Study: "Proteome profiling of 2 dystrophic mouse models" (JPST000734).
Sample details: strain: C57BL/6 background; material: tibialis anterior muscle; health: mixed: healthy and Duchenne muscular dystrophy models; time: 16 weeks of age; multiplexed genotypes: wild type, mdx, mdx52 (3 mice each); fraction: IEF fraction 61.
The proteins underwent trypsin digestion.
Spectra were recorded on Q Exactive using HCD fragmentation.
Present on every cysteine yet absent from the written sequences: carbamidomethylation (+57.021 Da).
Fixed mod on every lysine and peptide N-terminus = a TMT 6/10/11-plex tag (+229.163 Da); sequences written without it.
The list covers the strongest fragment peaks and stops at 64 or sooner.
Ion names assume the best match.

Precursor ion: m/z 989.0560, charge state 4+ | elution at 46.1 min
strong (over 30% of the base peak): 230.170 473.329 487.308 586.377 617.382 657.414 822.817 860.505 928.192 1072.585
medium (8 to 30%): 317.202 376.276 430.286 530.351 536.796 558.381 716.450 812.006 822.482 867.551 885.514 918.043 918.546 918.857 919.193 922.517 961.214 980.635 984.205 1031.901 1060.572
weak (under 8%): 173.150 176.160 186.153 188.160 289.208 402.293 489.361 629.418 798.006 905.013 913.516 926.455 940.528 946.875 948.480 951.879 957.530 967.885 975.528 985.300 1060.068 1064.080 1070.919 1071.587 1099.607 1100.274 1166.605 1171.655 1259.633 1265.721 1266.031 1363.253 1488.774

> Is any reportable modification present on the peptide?
Nope.

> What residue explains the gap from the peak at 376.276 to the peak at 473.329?
The gap equals 97.053 and corresponds to proline (P), which has a residue mass of 97.053.

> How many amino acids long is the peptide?
Number of residues: 31.

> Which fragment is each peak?
230.170 -> whole tag, 289.208 -> a1, 317.202 -> b1, 376.276 -> y1, 402.293 -> a2, 430.286 -> b2, 473.329 -> y2, 487.308 -> b3, 530.351 -> y3, 536.796 -> y9 2+, 558.381 -> a4, 586.377 -> b4, 617.382 -> y4, 629.418 -> a5, 657.414 -> b5, 716.450 -> y5, 812.006 -> b12 2+, 822.482 -> b18 3+, 822.817 -> b18 3+ isotope, 860.505 -> y7, 867.551 -> b7, 918.043 -> b14 2+, 918.546 -> b14 2+ isotope, 928.192 -> b21 3+, 961.214 -> b22 3+, 975.528 -> y8, 980.635 -> b8, 1031.901 -> b24 3+, 1060.068 -> y17 2+, 1060.572 -> y17 2+ isotope, 1072.585 -> y9, 1099.607 -> y26 3+, 1171.655 -> y10, 1488.774 -> y13

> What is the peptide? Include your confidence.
{"SLGVAPLLGNNKPDASKDSTEVPDGSVSGPK": 0.99}

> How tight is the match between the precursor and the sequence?
Compared with the calculated m/z (989.0555), the error amounts to +0.5 ppm.

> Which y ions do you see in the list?
y1, y2, y3, y4, y5, y7, y8, y9, y10, y13, y17 and y26.

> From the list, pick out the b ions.
b1, b2, b3, b4, b5, b7, b8, b12, b14, b18, b21, b22 and b24.

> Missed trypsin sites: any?
1 altogether: after K17.